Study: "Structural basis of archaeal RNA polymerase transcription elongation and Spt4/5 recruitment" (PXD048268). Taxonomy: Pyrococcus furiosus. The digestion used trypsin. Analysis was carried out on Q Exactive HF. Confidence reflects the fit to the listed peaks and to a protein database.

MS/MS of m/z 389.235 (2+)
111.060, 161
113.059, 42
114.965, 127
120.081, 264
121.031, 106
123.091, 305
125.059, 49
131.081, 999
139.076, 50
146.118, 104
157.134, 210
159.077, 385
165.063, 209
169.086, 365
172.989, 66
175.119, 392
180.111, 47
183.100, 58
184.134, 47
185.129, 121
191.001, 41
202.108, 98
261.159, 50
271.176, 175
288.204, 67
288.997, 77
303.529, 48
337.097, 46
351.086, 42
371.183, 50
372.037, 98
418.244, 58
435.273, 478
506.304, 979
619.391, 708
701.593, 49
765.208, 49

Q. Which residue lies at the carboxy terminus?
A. That is arginine (R).

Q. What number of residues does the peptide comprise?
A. The peptide is 7 residues long.

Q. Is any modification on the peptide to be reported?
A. Negative.

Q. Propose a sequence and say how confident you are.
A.
1. SALAFLR	confident

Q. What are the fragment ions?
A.
| m/z | ion |
|---|---|
| 131.08 | a2 |
| 506.30 | y4 |
| 619.39 | y5 |
| 435.27 | y3 |
| 175.12 | y1 |
| 159.08 | b2 |
| 120.08 | Imm-F |
| 157.13 | internal AL-CO |
| 271.18 | y2-NH3 |
| 185.13 | internal AL |
| 288.20 | y2 |
| 418.24 | y3-NH3 |
| 261.16 | internal FL |

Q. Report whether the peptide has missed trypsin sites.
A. The peptide contains none.

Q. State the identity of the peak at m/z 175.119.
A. The peak at m/z 175.119 is assigned to y1, which represents the last residue (R), charge 1+.